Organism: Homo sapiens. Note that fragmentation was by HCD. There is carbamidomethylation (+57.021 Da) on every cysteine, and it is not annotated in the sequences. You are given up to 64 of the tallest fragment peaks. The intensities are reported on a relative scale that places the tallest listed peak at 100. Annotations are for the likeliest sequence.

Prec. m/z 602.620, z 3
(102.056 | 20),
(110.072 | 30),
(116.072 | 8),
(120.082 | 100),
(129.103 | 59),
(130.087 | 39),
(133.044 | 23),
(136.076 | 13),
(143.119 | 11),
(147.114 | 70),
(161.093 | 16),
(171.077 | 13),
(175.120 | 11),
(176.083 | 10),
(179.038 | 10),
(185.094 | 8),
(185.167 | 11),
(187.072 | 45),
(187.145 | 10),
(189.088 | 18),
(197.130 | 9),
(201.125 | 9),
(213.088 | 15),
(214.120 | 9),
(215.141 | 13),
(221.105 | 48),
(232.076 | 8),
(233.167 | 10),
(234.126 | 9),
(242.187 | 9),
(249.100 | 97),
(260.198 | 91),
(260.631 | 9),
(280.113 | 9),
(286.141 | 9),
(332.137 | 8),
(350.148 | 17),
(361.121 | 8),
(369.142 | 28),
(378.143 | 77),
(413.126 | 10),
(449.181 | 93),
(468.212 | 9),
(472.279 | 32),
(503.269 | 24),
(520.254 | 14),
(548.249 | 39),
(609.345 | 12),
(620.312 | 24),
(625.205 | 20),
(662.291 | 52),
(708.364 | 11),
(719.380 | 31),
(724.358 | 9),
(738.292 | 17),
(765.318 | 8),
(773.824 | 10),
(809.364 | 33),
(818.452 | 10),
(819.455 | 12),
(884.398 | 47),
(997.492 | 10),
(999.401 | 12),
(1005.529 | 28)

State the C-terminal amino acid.
The residue is lysine (K).

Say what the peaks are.
- 102.056: immonium E
- 110.072: immonium H
- 120.082: immonium F
- 129.103: y1-18
- 130.087: y1-17
- 133.044: immonium C(cam)
- 147.114: y1
- 185.094: int(PD-28)
- 213.088: int(PD)
- 214.120: int(VN)
- 221.105: a2
- 232.076: b2-17
- 242.187: y2-18
- 249.100: b2
- 260.198: y2
- 350.148: a3
- 378.143: b3
- 413.126: int(CDH)
- 449.181: b4
- 472.279: y4
- 520.254: a5
- 548.249: b5
- 609.345: y5
- 662.291: b6
- 765.318: b13-17^2+
- 773.824: b13^2+
- 809.364: b7
- 884.398: y7

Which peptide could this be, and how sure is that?
[Gln->pyro-Glu]-QHEAVNFICDHPDIK (0.99)

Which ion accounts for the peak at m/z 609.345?
At m/z 609.345: y5, corresponding to the last 5 residues (HPDIK), charge 1+.